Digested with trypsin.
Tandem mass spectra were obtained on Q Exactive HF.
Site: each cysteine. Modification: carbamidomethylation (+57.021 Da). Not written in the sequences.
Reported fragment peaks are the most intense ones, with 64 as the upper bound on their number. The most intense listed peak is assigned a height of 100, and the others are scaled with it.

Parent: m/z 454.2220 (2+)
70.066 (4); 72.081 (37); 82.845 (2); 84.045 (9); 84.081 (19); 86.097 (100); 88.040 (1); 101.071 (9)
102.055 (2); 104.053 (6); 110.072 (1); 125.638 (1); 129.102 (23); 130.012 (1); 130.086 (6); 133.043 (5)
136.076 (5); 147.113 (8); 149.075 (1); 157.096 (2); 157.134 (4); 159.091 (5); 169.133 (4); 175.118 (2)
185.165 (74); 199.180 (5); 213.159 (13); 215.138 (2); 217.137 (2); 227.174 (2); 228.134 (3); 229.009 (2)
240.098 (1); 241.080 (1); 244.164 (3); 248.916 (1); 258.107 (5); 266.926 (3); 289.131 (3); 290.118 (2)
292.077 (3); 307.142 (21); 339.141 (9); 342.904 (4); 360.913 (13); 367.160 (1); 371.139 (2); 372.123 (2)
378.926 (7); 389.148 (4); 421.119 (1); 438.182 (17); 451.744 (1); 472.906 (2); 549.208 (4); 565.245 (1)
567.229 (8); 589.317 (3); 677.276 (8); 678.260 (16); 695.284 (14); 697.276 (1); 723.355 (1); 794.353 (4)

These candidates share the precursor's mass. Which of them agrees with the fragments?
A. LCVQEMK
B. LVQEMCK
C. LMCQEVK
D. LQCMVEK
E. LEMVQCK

Chosen: B (LVQEMCK). b and y ion matches: 2 for A, 7 for B, 2 for C, 2 for D and 3 for E.

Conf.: 0.99
Matched peaks: imm(V) at 72.081, imm(E-H2O) at 84.045, imm(K-NH3) at 84.081, imm(L/I) at 86.097, imm(Q) at 101.071, imm(E) at 102.055, imm(M) at 104.053, y1-H2O at 129.102, y1-NH3 at 130.086, imm(C(cam)) at 133.043, y1 at 147.113, a2 at 185.165, b2 at 213.159, int VQ at 228.134, int QE-H2O at 240.098, int QE at 258.107, y2-H2O at 289.131, y2-NH3 at 290.118, int MC at 292.077, y2 at 307.142, y5-H2O²⁺ at 339.141, int QEM-H2O at 371.139, int QEM at 389.148, int EMC at 421.119, y3 at 438.182, y4 at 567.229, y5-H2O at 677.276, y5-NH3 at 678.260, y5 at 695.284, y6 at 794.353